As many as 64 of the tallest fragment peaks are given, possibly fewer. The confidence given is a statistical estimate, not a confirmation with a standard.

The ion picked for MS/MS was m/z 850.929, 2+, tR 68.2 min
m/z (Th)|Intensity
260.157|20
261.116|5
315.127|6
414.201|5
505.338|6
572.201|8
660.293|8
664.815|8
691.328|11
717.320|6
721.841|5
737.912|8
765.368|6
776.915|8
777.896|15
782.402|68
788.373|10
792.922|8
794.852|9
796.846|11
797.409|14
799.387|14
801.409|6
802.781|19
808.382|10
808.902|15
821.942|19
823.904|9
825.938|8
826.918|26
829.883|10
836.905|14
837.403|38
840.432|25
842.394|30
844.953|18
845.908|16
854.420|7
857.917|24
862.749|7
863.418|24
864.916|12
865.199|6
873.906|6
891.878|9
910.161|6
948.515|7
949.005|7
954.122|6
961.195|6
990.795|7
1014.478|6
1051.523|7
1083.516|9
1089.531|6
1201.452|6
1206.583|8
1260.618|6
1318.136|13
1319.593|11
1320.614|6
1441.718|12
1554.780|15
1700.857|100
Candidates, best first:
#1 TLAENAGMDPINTLIQ - 60%
Precursor neutral mass: 1699.843 Da
Explained peaks: [(260.16, "y2+"), (788.37, "b8+"), (1441.72, "b14+"), (1554.78, "b15+"), (1700.86, "parent+")]

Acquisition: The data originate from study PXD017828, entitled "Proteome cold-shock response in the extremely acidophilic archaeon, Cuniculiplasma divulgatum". Species of origin: Cuniculiplasma divulgatum. Recorded for this sample: strain: S5 (JCM 30642T); material: cells; medium: modified DSMZ medium 88. Protein digestion was performed with trypsin.